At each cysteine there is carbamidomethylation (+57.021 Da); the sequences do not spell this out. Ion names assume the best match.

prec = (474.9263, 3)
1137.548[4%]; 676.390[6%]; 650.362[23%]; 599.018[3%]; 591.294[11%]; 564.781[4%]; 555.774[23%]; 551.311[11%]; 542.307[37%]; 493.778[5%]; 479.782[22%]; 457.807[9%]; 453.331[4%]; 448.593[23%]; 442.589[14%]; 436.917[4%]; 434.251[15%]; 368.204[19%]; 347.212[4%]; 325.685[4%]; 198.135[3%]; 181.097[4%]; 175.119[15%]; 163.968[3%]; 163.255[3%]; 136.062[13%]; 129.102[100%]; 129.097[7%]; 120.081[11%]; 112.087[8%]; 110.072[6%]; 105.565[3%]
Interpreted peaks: nothing assigned
Top hit: no reliable match
Neutral mass: 1421.757 Da

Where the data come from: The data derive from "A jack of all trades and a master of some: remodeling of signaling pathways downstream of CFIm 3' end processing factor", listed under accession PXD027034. Derived from Homo sapiens. Conditions of this sample: material: cultured cells (cell line). Acquisition was done on Q Exactive HF.